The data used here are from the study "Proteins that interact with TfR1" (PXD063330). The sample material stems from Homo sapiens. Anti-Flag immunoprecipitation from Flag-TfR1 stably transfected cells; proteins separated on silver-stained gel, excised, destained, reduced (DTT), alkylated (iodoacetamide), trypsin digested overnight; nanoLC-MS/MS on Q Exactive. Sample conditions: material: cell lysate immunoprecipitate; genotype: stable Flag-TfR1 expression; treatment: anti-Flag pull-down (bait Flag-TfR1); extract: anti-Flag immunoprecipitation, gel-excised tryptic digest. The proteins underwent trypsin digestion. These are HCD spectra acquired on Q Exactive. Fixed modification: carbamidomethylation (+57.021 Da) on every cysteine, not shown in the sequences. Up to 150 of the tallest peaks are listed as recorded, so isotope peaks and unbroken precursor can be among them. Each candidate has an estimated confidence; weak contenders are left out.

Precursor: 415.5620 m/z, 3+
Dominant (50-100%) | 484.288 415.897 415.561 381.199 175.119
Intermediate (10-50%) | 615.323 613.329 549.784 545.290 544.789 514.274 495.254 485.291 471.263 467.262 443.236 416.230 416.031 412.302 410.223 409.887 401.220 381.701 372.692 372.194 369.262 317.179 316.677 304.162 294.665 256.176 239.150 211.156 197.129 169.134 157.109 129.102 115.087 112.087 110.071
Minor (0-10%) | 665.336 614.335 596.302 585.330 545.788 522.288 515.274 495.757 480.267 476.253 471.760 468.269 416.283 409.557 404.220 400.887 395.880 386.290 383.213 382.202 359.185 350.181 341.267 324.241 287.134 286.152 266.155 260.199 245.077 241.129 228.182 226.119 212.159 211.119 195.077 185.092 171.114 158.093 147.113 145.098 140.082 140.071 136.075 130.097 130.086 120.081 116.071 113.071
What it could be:
  RVLDETARER (prob. 99%)
Calculated monoisotopic mass: 1243.6633 Da
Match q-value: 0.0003
Protein's organism: Homo sapiens
What each peak is: 112.087 imm. R-NH3 | 120.081 b(2)-NH3 2+ | 157.109 y(1)-H2O | 158.093 y(1)-NH3 | 175.119 y(1) | 228.182 a(2) | 239.150 b(2)-NH3 | 245.077 internal DE | 256.176 b(2) | 266.155 y(4) 2+ | 286.152 y(2)-H2O | 287.134 y(2)-NH3 | 304.162 y(2) | 316.677 y(5) 2+ | 317.179 y(5) 2+ iso1 | 341.267 a(3) | 369.262 b(3) | 372.194 y(6)-H2O 2+ | 372.692 y(6)-H2O 2+ iso1 | 381.199 y(6) 2+ | 381.701 y(6) 2+ iso1 | 382.202 y(6) 2+ iso2 | 409.557 precursor-H2O 3+ | 409.887 precursor-NH3 3+ | 410.223 precursor-NH3 3+ iso1 | 415.561 precursor 3+ | 415.897 precursor 3+ iso1 | 416.230 precursor 3+ iso2 | 443.236 y(3)-NH3 | 467.262 b(4)-NH3 | 468.269 b(4)-NH3 iso1 | 471.263 b(8) 2+ | 484.288 b(4) | 485.291 b(4) iso1 | 495.254 y(8) 2+ | 495.757 y(8) 2+ iso1 | 514.274 y(4)-NH3 | 515.274 y(4)-NH3 iso1 | 544.789 y(9) 2+ | 545.290 y(9) 2+ iso1 | 545.788 y(9) 2+ iso2 | 596.302 b(5)-NH3 | 613.329 b(5) | 614.335 b(5) iso1 | 615.323 y(5)-NH3